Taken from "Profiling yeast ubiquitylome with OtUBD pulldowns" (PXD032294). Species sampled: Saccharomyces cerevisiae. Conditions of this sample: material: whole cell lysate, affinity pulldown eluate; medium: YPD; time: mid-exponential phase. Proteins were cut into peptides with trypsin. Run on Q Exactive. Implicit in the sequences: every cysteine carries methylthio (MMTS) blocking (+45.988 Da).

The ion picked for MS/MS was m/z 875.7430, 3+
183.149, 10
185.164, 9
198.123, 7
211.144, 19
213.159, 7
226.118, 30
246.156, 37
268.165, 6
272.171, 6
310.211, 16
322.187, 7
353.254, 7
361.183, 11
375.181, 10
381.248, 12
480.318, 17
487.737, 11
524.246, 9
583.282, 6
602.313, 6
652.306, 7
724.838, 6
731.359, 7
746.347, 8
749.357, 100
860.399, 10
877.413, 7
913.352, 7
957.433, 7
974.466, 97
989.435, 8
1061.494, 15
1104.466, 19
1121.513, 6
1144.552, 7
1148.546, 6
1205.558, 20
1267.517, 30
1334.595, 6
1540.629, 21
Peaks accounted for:
y2: 246.156
y3: 361.183
y4: 524.246
y5: 652.306
y6: 749.357
y6²⁺: 375.181
y7: 877.413
y8: 974.466
y8²⁺: 487.737
y9: 1061.494
y11: 1205.558
y12: 1334.595
b3: 268.165
b4: 381.248
b5: 480.318
b10: 1144.552
y8-NH3: 957.433
a4: 353.254
internal PL-CO: 183.149
internal LV-CO: 185.164
internal PQ-CO: 198.123
internal PL: 211.144
internal LV: 213.159
internal PQ: 226.118
internal PLV: 310.211
internal PLVYE: 602.313
internal PLVYEE: 731.359
Proposed sequence: VAPLVYEEENFEGSSPQPQYDAR
Confidence in the match: 99%
Modifications: none
Calculated monoisotopic mass: 2624.2031 Da
Explained intensity: 78%
Species: Saccharomyces cerevisiae
Order not fixed by the main ion series: V1-P3, Y6-N10, G13-S14, A22-R23